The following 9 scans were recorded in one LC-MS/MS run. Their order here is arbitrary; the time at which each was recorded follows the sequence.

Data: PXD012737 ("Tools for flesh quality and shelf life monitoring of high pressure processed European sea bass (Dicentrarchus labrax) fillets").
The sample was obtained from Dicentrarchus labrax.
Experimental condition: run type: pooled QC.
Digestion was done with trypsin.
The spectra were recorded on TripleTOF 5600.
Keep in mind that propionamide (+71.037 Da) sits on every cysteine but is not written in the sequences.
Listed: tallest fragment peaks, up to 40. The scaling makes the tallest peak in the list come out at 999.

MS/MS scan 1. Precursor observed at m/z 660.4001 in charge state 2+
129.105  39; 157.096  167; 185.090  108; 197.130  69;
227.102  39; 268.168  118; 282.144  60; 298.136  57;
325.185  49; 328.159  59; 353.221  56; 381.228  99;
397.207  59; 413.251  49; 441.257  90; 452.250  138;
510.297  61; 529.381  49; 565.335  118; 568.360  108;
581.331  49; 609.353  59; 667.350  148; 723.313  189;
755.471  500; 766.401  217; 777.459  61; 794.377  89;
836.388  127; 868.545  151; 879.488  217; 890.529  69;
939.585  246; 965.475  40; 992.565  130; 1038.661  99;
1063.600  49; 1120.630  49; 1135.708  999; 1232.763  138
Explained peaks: 1135.708 -> y11; 755.471 -> y7; 939.585 -> y9; 157.096 -> a2; 868.545 -> y8; 452.250 -> b5; 1232.763 -> y12; 268.168 -> internal PVA; 565.335 -> b6; 185.090 -> b2; 568.360 -> y11^2; 1038.661 -> y10; 197.130 -> internal PV; 282.144 -> b3; 397.207 -> internal PEAV; 529.381 -> y5; 227.102 -> internal PE
Top candidate: SPPVALPEAVLVK (near certain)
RT: 27.1 min

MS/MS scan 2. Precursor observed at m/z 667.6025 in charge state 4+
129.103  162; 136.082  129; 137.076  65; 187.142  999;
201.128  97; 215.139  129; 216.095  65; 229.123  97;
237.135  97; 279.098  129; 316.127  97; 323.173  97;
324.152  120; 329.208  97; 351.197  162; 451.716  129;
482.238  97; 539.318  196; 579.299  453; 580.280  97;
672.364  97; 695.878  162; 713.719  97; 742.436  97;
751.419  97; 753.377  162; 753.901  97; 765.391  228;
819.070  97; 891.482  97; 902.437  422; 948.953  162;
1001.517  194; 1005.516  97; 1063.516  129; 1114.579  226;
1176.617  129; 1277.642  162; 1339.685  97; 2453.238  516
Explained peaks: 187.142 -> a2; 2453.238 -> y20; 579.299 -> y5; 902.437 -> y7; 1114.579 -> y9; 1001.517 -> y8; 1277.642 -> b11; 129.103 -> y1-H2O; 351.197 -> y3; 695.878 -> b12^2; 753.377 -> y12^2; 948.953 -> y15^2; 215.139 -> b2; 451.716 -> y7^2; 237.135 -> internal VH; 482.238 -> y4; 1005.516 -> y16^2
Top candidate: TLSDLKLDYLDLYLVHWPMGFK (near certain)
RT: 47.3 min

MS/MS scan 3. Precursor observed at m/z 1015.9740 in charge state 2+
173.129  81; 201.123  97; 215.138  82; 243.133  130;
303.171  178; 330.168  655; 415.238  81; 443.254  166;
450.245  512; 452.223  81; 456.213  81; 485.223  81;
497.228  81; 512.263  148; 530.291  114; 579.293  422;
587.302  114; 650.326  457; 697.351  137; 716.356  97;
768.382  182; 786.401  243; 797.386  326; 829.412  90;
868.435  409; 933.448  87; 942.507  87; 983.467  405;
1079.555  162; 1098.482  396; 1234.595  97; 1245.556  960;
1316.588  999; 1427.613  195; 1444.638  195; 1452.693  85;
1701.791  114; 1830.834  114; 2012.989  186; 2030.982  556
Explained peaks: 1316.588 -> y11; 1245.556 -> y10; 330.168 -> b3; 450.245 -> y3; 650.326 -> y5; 579.293 -> y4; 868.435 -> y7; 983.467 -> y8; 1098.482 -> y9; 797.386 -> y6; 786.401 -> b8; 1427.613 -> y12-NH3; 1444.638 -> y12; 768.382 -> b8-H2O; 443.254 -> b4; 512.263 -> b5-H2O; 697.351 -> b7-H2O; 243.133 -> internal EL; 530.291 -> b5; 587.302 -> b6; 1701.791 -> y15; 1830.834 -> y16; 201.123 -> b2; 1452.693 -> b14; 215.138 -> internal EL-CO; 173.129 -> a2
Top candidate: TVELSGQAFDDAFAEFQR (near certain)
RT: 34.9 min

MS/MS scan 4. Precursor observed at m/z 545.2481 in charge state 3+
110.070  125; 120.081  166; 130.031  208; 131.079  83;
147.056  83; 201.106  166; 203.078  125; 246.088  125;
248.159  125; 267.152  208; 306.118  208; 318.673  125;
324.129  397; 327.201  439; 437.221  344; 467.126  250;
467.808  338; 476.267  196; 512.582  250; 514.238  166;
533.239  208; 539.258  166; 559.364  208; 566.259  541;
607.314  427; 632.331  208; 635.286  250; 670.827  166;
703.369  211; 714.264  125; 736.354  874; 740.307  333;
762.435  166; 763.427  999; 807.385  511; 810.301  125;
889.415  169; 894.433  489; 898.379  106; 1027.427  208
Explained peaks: 736.354 -> y6; 566.259 -> b5; 807.385 -> y7; 894.433 -> y8; 607.314 -> y5; 324.129 -> b3; 437.221 -> b4; 740.307 -> b6; 306.118 -> b3-H2O; 1027.427 -> b9; 476.267 -> y4; 110.070 -> H immonium; 248.159 -> y2; 898.379 -> b8
Top candidate: HGEIECSAEMEVTK (very likely)
RT: 5.7 min

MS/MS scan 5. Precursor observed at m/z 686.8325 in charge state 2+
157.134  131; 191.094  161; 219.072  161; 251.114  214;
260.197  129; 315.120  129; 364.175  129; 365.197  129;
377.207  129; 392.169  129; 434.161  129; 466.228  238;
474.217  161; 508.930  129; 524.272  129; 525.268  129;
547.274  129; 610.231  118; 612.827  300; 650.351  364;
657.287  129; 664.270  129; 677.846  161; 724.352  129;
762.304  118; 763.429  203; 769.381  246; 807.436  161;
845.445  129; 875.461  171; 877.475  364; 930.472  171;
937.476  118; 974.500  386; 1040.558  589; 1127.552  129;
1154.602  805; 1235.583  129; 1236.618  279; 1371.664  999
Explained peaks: 1154.602 -> y10; 1040.558 -> y9; 877.475 -> y8; 650.351 -> y6; 466.228 -> y4; 763.429 -> y7; 610.231 -> b5
Top candidate: M[+15.9949]ANYNLALTMSK (near certain)
RT: 16.1 min

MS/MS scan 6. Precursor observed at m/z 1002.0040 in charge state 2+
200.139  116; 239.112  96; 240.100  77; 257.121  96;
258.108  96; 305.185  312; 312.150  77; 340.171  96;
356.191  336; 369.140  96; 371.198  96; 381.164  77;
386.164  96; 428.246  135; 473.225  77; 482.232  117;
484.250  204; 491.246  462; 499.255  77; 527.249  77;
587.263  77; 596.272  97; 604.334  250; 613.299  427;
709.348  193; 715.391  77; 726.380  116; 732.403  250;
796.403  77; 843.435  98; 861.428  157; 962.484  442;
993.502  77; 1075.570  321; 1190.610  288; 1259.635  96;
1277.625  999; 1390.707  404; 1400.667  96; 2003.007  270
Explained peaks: 1277.625 -> y12; 491.246 -> y5; 962.484 -> y9; 613.299 -> b5; 1390.707 -> y13; 356.191 -> b3; 1075.570 -> y10; 305.185 -> y3; 1190.610 -> y11; 2003.007 -> precursor; 604.334 -> y6; 732.403 -> y7; 484.250 -> b4; 709.348 -> b6-NH3; 861.428 -> y8; 200.139 -> a2; 726.380 -> b6; 843.435 -> y8-H2O; 596.272 -> b5-NH3; 258.108 -> internal QE; 1259.635 -> y12-H2O; 240.100 -> internal QE-H2O; 473.225 -> y9-NH3^2; 499.255 -> internal LQQE; 993.502 -> precursor-NH3^2
Top candidate: NLQQEISDLTEQIGETGK (near certain)
RT: 36.3 min

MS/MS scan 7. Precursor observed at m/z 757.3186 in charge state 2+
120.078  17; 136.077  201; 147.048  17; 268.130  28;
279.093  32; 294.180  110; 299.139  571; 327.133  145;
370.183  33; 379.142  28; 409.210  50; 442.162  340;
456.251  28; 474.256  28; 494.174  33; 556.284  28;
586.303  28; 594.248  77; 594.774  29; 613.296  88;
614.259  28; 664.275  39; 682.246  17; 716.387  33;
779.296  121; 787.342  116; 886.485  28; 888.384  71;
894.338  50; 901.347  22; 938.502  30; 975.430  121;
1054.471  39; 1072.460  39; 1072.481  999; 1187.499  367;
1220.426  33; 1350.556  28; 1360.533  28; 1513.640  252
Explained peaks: 1072.481 -> y9; 299.139 -> a2; 1187.499 -> y10; 442.162 -> b3; 136.077 -> Y immonium; 327.133 -> b2; 975.430 -> y8; 787.342 -> y6; 294.180 -> y2; 613.296 -> y5; 594.248 -> y10^2; 888.384 -> y7; 409.210 -> y3; 1054.471 -> y9-H2O; 664.275 -> internal PSTCGF; 379.142 -> internal CGF; 556.284 -> y4; 1350.556 -> y11; 901.347 -> b7; 120.078 -> F immonium
Top candidate: YYDPSTCGFDFK (near certain)
RT: 18.5 min

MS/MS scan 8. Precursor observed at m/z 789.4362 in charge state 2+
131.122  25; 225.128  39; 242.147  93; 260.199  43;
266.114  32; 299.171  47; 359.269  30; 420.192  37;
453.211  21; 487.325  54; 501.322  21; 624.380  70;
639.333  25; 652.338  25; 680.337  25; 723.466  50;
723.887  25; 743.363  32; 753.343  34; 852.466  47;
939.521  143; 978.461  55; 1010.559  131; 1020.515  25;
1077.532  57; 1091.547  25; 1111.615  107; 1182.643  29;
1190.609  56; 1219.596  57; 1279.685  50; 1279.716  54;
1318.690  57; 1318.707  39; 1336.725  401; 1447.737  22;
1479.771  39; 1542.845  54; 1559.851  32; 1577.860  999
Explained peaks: 1577.860 -> precursor; 1336.725 -> y13; 939.521 -> y8; 1010.559 -> y9; 1111.615 -> y10; 242.147 -> b2; 624.380 -> y5; 1219.596 -> b12; 1318.690 -> b13; 487.325 -> y4; 1279.716 -> y12; 299.171 -> b3; 260.199 -> y2; 1318.707 -> y13-H2O; 359.269 -> y3; 1182.643 -> y11; 1091.547 -> b11; 723.887 -> y14-H2O^2; 1447.737 -> y14-NH3; 453.211 -> internal SEVH
Top candidate: LQGPATASEVHQVLK (near certain)
RT: 9.9 min

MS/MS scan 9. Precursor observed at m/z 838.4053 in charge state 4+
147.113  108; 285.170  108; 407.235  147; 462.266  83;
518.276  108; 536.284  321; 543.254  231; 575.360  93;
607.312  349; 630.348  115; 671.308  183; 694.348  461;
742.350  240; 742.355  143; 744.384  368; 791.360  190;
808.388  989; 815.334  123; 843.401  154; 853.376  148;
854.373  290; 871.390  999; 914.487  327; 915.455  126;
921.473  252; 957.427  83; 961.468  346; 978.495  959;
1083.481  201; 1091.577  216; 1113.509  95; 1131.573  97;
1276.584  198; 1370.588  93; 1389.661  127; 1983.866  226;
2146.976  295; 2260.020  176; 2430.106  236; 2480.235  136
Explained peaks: 871.390 -> b7; 808.388 -> y7; 978.495 -> y9; 694.348 -> y6; 607.312 -> y5; 961.468 -> y9-NH3; 536.284 -> y4; 2146.976 -> b19; 854.373 -> b7-NH3; 921.473 -> y8; 742.350 -> b6; 2430.106 -> b22; 543.254 -> b4; 1983.866 -> b18; 1091.577 -> y10; 1083.481 -> b9; 791.360 -> y7-NH3; 671.308 -> b5; 2260.020 -> b20; 843.401 -> a7; 853.376 -> b7-H2O; 407.235 -> y3; 2480.235 -> y23; 915.455 -> b25^3; 630.348 -> y6-CH4SO; 147.113 -> y1; 285.170 -> b2; 1370.588 -> b12
Top candidate: QREEQAEPDGTEEADKVAYLLGLNSAEM[+15.9949]LK (near certain)
RT: 32.0 min